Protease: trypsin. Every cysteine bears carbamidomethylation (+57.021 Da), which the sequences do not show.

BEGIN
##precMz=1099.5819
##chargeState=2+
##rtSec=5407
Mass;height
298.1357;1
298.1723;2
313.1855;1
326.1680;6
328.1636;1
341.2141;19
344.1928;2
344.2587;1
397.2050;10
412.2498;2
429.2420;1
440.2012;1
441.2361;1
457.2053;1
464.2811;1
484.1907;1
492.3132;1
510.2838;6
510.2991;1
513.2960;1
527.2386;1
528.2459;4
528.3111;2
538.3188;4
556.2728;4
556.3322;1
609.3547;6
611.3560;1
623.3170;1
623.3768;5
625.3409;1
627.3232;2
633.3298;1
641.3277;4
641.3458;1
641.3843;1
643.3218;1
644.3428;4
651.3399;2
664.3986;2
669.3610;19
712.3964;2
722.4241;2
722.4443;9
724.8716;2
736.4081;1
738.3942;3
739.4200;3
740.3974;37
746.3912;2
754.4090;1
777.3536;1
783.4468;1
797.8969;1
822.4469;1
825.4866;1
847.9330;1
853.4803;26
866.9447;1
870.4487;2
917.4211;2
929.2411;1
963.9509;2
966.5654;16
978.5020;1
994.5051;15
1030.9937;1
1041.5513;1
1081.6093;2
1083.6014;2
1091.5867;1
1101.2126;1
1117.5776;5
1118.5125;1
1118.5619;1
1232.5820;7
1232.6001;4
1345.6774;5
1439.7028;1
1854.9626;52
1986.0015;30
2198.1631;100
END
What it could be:
1. VLMPDLAIIDPQFTMTAPPK	0.99
Molecular formula: C101H164N22O28S2; Error: -1.6 ppm; Backbone bonds with an ion: 12 of 19; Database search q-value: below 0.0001; Neutral mass: 2197.149 Da; Stretches of unproven order: V1-L2, P4-D5, P11-T14, P18-K20
Fragment annotation:
- 2198.1631: precursor+
- 1854.9626: y17+
- 740.3974: b7+
- 1986.0015: y18+
- 853.4803: b8+
- 341.2141: y3+
- 669.3610: b6+
- 966.5654: b9+
- 397.2050: int. PDLA
- 326.1680: int. PDL
- 623.3768: int. PDLAII
- 1345.6774: y12+
- 1117.5776: y10+
- 644.3428: y6+
- 556.2728: b5+
- 1232.6001: y11+
- 627.3232: y6-NH3+
- 870.4487: y16-H2O++
- 1081.6093: b10+
- 412.2498: y4+
- 513.2960: y5+
- 825.4866: a8+